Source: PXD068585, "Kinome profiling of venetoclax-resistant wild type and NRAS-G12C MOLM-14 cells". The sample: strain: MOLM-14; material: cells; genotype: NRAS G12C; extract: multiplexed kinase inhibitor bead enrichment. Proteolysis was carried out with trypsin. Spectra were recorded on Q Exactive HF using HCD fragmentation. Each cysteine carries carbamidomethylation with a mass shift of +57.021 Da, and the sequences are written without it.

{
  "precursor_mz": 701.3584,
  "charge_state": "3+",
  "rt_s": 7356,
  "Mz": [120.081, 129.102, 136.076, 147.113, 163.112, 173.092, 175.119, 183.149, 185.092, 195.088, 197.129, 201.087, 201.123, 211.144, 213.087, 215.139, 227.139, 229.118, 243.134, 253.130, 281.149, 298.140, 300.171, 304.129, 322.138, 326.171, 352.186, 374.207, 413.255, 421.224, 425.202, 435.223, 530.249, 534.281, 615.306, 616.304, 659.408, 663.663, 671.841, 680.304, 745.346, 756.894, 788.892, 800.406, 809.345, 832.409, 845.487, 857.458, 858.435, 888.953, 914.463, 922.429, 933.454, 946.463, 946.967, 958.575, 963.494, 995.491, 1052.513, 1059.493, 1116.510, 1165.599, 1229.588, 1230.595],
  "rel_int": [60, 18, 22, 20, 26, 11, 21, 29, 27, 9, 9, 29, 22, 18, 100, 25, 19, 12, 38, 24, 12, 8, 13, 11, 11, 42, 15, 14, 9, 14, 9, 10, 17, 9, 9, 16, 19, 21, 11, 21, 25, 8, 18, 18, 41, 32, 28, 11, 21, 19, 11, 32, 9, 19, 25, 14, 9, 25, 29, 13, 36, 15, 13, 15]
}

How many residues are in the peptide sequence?
A total of 19 residues.

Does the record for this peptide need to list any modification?
Yes, modified as follows: oxidation on M17.

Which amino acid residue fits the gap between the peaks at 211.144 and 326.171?
Here the gap is 115.027, a match for aspartate (D) with its residue mass of 115.027.

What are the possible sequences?
IPDISSFLLGHIEGSDM[+15.9949]VR
Reliability: very high

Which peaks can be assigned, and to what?
175.12 (y1+), 421.22 (y3+), 680.30 (y6+), 809.35 (y7+), 922.43 (y8+), 1059.49 (y9+), 530.25 (y9++), 1116.51 (y10+), 1229.59 (y11+), 615.31 (y11++), 671.84 (y12++), 788.89 (y14++), 832.41 (y15++), 888.95 (y16++), 946.46 (y17++), 663.66 (y18+++), 211.14 (b2+), 326.17 (b3+), 616.30 (y6-CH4SO+), 745.35 (y7-CH4SO+), 858.44 (y8-CH4SO+), 995.49 (y9-CH4SO+), 1052.51 (y10-CH4SO+), 1165.60 (y11-CH4SO+), 756.89 (y14-CH4SO++), 800.41 (y15-CH4SO++), 914.46 (y17-CH4SO++), 183.15 (a2+), 304.13 (SSF-H2O internal), 322.14 (SSF internal), 435.22 (ISSF internal), 120.08 (imm(F)), 946.97 (y17++ isotope), 1230.60 (y11+ isotope)